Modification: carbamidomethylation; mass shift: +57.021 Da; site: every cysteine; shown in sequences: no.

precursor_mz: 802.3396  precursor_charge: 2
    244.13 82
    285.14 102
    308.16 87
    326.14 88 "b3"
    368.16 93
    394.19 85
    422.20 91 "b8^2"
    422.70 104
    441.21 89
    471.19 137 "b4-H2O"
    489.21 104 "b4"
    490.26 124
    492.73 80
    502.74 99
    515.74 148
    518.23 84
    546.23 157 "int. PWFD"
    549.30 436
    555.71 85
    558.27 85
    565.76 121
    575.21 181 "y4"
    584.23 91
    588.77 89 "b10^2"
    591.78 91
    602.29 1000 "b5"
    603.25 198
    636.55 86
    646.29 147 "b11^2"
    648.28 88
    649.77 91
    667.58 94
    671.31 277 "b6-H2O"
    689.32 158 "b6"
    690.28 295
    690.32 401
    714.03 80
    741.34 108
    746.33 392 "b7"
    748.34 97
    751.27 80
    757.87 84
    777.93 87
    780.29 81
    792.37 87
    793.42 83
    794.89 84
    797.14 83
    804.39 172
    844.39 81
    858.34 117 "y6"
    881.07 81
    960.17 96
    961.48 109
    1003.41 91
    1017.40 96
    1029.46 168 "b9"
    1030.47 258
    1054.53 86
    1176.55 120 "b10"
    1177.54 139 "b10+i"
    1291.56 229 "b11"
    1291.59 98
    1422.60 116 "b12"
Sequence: HTSYISGPWFDMY
Est. probability: 99%
Mods: none; Formula: C76H98N16O21S; Theoretical neutral mass: 1602.6813 Da; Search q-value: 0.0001; Order taken from the database: H1-S3

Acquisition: Sample conditions: organism: Macaca fascicularis; material: sperm. The digesting enzyme was trypsin. Acquisition instrument: timsTOF Pro.